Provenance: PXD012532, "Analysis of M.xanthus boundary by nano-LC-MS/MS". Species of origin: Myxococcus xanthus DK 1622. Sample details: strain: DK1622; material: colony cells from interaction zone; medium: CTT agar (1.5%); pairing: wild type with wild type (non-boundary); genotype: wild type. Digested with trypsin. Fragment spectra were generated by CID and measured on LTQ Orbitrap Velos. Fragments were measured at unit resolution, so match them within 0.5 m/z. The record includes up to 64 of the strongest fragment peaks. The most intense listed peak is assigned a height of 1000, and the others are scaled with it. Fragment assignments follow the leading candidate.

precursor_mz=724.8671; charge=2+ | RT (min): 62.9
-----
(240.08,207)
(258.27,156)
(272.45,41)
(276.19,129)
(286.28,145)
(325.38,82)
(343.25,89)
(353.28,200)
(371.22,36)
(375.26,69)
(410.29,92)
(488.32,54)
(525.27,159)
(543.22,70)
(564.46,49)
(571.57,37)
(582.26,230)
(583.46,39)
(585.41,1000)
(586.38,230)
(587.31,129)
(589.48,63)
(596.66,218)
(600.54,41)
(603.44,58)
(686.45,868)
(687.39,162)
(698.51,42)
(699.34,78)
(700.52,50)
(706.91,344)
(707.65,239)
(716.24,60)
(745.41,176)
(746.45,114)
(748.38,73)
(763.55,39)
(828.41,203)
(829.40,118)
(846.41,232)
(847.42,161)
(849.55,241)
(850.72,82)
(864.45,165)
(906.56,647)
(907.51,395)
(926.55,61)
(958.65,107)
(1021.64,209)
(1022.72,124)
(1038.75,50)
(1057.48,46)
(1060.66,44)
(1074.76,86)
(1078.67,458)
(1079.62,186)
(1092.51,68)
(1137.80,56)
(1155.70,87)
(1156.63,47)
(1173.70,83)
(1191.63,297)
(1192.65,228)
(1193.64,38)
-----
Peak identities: {"b2-H2O": 240.08, "b2": 258.27, "y2": 276.19, "a3": 343.25, "b3-H2O": 353.28, "b3": 371.22, "y3": 375.26, "b4-H2O": 410.29, "y4": 488.32, "b5-H2O": 525.27, "b5": 543.22, "b6-H2O": 582.26, "b6-H2O 13C": 583.46, "y5": 585.41, "y5 13C": 586.38, "y11++": 596.66, "y6": 686.45, "y6 13C": 687.39, "b7-H2O": 745.41, "b7": 763.55, "b8-H2O": 846.41, "y7": 849.55, "y7 13C": 850.72, "b8": 864.45, "y8": 906.56, "y8 13C": 907.51, "y9": 1021.64, "y9 13C": 1022.72, "b10-NH3": 1057.48, "y10-H2O": 1060.66, "y10": 1078.67, "y10 13C": 1079.62, "b11-H2O": 1155.70, "b11 or y11-H2O": 1173.70, "y11": 1191.63, "y11 13C": 1192.65}
Ranked matches:
* EQLGDGYTPLVEK	near certain, 99%
Formula: C64H101N15O23
Monoisotopic mass: 1447.7195 Da
Precursor mass error: +0.1 ppm
Explained intensity: 75%
Bond coverage: 10 of 12
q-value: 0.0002
Protein match: Polyribonucleotide nucleotidyltransferase (pnp, Q1DAM1)
Protein's organism: Myxococcus xanthus